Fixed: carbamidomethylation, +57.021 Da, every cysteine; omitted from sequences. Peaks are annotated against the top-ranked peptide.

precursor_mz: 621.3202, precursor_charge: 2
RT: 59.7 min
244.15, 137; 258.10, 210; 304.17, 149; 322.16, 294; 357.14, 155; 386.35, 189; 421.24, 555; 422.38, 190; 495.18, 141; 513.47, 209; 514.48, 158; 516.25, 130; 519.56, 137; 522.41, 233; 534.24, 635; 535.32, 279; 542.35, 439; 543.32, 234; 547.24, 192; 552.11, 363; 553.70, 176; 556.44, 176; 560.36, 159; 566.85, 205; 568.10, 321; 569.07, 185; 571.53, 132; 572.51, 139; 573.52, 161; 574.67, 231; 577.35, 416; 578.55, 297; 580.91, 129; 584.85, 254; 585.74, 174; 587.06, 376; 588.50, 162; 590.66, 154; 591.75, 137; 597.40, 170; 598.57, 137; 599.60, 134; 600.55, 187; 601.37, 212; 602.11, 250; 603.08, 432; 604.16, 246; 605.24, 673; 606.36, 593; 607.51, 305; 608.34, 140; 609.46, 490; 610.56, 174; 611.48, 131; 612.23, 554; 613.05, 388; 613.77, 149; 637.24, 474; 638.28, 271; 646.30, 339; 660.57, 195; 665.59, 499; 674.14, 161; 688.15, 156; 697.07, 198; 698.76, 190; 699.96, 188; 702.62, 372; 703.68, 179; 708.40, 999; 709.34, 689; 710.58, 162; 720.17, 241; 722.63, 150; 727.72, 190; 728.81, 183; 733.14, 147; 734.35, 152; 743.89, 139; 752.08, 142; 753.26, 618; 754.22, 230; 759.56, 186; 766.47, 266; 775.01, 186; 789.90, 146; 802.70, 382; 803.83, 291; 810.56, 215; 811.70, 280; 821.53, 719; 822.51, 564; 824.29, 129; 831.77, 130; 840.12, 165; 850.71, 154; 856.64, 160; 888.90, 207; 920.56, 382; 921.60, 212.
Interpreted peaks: y4+ 522.41, y5+ +D 637.24, y6+ +A 708.40, y7+ +L 821.53, y8+ +V 920.56, y9++ +Y 542.35, b3+ +SAY 322.16, b4+ +V 421.24, b5+ +L 534.24, b6+ +A 605.24, y2+ or b3-H2O+ 304.17, parent-H2O++ 612.23, b4+ iso1 422.38, b5+ iso1 535.32, y8+ iso1 921.60
Top hit: SAYVLADFAER
Confidence in the match: strong, 95%
Runners-up: none close
Mods: none; Monoisotopic mass: 1240.6088 Da; Precursor mass error: +13.7 ppm; Matched intensity: 26%; Cleavages seen: 6 of 10; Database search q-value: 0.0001; Stretches of unproven order: S1-A2, F8-R11

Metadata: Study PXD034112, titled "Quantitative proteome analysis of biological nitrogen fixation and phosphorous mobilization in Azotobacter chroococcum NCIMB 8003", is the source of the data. Recorded for this sample: organism: Azotobacter chroococcum; strain: NCIMB 8003; material: cells. The proteins underwent trypsin digestion. Peptides were fragmented with CID and the spectra were recorded on Orbitrap Fusion. The fragment scans are low resolution (about ±0.5 m/z).